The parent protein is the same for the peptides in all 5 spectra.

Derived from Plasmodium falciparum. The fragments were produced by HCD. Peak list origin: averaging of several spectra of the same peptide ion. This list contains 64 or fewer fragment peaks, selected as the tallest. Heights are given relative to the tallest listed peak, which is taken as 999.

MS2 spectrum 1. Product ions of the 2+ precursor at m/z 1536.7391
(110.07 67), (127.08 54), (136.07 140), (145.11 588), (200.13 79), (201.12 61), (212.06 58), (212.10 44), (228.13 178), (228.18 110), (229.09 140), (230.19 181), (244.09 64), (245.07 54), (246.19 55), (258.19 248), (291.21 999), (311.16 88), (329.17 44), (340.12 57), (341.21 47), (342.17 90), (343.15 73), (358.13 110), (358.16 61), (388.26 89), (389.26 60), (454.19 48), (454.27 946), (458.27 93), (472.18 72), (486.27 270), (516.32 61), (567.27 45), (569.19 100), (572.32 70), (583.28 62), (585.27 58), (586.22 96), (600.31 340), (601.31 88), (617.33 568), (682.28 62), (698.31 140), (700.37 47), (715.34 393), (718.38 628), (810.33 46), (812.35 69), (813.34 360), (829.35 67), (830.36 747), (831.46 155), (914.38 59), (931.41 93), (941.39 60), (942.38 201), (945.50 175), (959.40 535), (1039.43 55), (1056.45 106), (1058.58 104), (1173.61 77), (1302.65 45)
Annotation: y1 +K(itraq4) at 291.21, y2 +Y at 454.27, y3 +Y at 617.33, y4 +T at 718.38, y5 +I at 831.46, y6 +N at 945.50, y7 +I at 1058.58, y8 +D at 1173.61, y9 +E at 1302.65, b1 +(itraq4)-L at 258.19, b3 +NN at 486.27, b4 +N at 600.31, b5 +D at 715.34, b6 +D at 830.36, b7 +E at 959.40, b8 +P at 1056.45, y4-H2O at 700.37, b4-NH3 at 583.28, b5-NH3 at 698.31, b6-H2O at 812.35, b6-NH3 at 813.34, b7-H2O at 941.39, b7-NH3 at 942.38, b8-NH3 at 1039.43, a1 at 230.19, a3 at 458.27, a4 at 572.32, a7 at 931.41, internal-NL-CO at 200.13, internal-NL at 228.13, internal-NN at 229.09, internal-EN at 244.09, internal-DE at 245.07, internal-NIT-H2O at 311.16, internal-NIT at 329.17, internal-NLL at 341.21, internal-NNL at 342.17, internal-DIN at 343.15, internal-EPM at 358.13, internal-LED at 358.16, internal-PMEN at 472.18, internal-PMENN at 586.22, imm(Y) at 136.07, tag ion at 145.11, b4 iso1 at 601.31
Interpretation: (itraq4)-LNNNDDEPMENNLLEDINITYYK(itraq4)
Probability: 99%

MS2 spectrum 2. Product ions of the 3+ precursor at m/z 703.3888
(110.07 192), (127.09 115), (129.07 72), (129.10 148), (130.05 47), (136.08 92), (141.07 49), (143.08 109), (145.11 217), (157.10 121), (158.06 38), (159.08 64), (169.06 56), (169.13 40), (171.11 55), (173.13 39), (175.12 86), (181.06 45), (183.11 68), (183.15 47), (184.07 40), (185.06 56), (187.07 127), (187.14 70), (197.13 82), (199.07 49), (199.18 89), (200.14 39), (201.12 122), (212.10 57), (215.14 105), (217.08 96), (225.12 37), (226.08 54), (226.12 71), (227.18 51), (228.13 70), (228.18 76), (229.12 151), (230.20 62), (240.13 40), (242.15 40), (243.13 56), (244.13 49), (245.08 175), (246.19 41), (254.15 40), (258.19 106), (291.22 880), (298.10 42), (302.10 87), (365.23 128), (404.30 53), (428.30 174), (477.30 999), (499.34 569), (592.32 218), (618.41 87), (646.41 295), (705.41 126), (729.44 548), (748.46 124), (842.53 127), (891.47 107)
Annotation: y1 +K(itraq4) at 291.22, y2 +W at 477.30, y3 +D at 592.32, y4 +L at 705.41, y6 +GE at 891.47, b1 +(itraq4)-I at 258.19, b3 +LG at 428.30, b4 +A at 499.34, b5 +F at 646.41, b6-H2O at 729.44, b7-H2O at 842.53, a1 at 230.20, a5 at 618.41, internal-GA at 129.07, internal-EG-CO at 159.08, internal-EG-H2O at 169.06, internal-LG at 171.11, internal-EG at 187.07, internal-TL-CO at 187.14, internal-TL-H2O at 197.13, internal-LI-CO at 199.18, internal-ID-CO at 201.12, internal-TL at 215.14, internal-DE-CO at 217.08, internal-EL-H2O at 225.12, internal-LI at 227.18, internal-ID at 229.12, internal-LGA at 242.15, internal-EL at 243.13, internal-DE at 245.08, internal-DEG at 302.10, tag ion at 145.11
Interpretation: (itraq4)-ILGAFTLIDEGELDWK(itraq4)
Probability: 99%

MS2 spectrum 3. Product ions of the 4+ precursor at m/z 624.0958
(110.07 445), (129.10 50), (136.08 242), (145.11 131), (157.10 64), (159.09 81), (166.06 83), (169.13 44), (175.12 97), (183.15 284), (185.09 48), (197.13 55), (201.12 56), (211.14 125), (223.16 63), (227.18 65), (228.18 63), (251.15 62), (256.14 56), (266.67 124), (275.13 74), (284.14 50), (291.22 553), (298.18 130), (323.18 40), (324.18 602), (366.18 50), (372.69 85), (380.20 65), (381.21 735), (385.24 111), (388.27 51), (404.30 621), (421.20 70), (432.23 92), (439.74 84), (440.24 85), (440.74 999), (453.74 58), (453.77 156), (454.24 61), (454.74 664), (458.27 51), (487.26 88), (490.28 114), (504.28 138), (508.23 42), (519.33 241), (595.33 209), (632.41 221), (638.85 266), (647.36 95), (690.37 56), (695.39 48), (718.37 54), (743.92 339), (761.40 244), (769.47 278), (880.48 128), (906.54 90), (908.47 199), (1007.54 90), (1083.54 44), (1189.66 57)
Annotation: y1 +K(itraq4) at 291.22, y2 +L at 404.30, y3 +D at 519.33, y4 +I at 632.41, y5 +H at 769.47, y5 2+ at 385.24, y6 +H at 906.54, y6 2+ at 453.77, y8 +PW at 1189.66, y8 2+ at 595.33, y9 2+ +S at 638.85, y10 2+ +I at 695.39, y11 2+ +P at 743.92, b2 2+ +(itraq4)-K(itraq4)D at 266.67, b3 +D at 647.36, b3 2+ at 324.18, b4 +N at 761.40, b4 2+ at 381.21, b5 +F at 908.47, b5 2+ at 454.74, b6 +V at 1007.54, b6 2+ at 504.28, b4-NH3 2+ at 372.69, a5 at 880.48, internal-SP-CO at 157.10, internal-VP-CO at 169.13, internal-PI-CO at 183.15, internal-SP at 185.09, internal-VP at 197.13, internal-IS at 201.12, internal-PI at 211.14, internal-HI-CO at 223.16, internal-HI at 251.15, internal-PW-CO at 256.14, internal-HH at 275.13, internal-PW at 284.14, internal-PIS at 298.18, internal-HID at 366.18, internal-PWH at 421.20, internal-SPWH at 508.23, internal-PISPWH at 718.37, imm(H) at 110.07, imm(W) at 159.09, tag ion at 145.11
Interpretation: (itraq4)-K(itraq4)DDNFVPISPWHHIDLK(itraq4)
Probability: 99%

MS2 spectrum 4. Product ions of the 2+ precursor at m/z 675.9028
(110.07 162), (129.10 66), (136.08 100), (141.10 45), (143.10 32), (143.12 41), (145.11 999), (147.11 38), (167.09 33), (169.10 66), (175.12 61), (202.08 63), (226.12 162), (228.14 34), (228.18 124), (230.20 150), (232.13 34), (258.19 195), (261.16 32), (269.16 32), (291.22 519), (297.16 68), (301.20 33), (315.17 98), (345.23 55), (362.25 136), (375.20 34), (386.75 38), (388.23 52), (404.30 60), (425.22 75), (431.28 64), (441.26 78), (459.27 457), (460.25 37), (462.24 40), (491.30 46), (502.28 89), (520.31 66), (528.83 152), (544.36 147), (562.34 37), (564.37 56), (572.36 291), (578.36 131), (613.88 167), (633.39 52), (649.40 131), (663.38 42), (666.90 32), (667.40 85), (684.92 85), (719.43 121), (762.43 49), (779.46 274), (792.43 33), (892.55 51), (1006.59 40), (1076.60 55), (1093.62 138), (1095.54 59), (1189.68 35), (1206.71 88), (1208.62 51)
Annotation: y1 +K(itraq4) at 291.22, y5 at 779.46, y6 +I at 892.55, y7 +N at 1006.59, y8 +S at 1093.62, b1 +(itraq4)-I at 258.19, b2 +S at 345.23, b3 +N at 459.27, b4 +I at 572.36, b5 +F at 719.43, y2-NH3 at 388.23, y3-NH3 at 502.28, y5-NH3 at 762.43, y8-NH3 at 1076.60, b3-H2O at 441.26, a1 at 230.20, a3 at 431.28, a4 at 544.36, prec-H2O 2+ at 666.90, prec-NH3 2+ at 667.40, internal-SN at 202.08, internal-NI at 228.14, internal-IF at 261.16, internal-SNI-H2O at 297.16, internal-SNI at 315.17, internal-NIF at 375.20, internal-SNIF at 462.24, tag ion at 145.11
Interpretation: (itraq4)-ISNIFINNK(itraq4)
Probability: 99%

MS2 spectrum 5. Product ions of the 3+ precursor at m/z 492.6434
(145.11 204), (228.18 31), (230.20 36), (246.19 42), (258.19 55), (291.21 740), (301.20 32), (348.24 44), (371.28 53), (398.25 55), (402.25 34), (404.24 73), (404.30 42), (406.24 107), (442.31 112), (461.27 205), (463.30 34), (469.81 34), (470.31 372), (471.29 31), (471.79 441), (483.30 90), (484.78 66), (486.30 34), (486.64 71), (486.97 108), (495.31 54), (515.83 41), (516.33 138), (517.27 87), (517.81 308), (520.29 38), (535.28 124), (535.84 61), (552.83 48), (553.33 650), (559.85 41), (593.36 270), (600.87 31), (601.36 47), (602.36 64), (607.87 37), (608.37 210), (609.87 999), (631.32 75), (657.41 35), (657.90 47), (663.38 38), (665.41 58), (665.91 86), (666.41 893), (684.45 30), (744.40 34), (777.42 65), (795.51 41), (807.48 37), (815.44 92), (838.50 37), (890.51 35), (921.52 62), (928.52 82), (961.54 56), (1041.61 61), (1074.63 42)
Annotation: y1 +K(itraq4) at 291.21, y2 +D at 406.24, y3 +E at 535.28, y4 +K(itraq4) at 807.48, y4 2+ at 404.24, y5 +N at 921.52, y5 2+ at 461.27, y6 2+ +I at 517.81, y7 2+ +A at 553.33, y8 2+ +I at 609.87, b1 +(itraq4)-I at 258.19, b2 +I at 371.28, b3 +A at 442.31, b7 2+ at 535.84, b8 2+ +D at 593.36, y3-H2O at 517.27, y8-H2O 2+ at 600.87, y8-NH3 2+ at 601.36, a1 at 230.20, prec-H2O 3+ at 486.64, prec-NH3 3+ at 486.97, internal-K(itraq4)E at 402.25, internal-NK(itraq4)ED at 631.32, tag ion at 145.11
Interpretation: (itraq4)-IIAINK(itraq4)EDK(itraq4)
Probability: 99%

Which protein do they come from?
Probable inorganic pyrophosphatase (MAL3P6.3, O77392).

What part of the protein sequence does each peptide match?
ISNIFINNK (69-77), KDDNFVPISPWHHIDLK (101-117), ILGAFTLIDEGELDWK (222-237), IIAINKEDK (238-246), LNNNDDEPMENNLLEDINITYYK (344-366).

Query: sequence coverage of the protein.
Covered: 74 of 380 residues = 19%.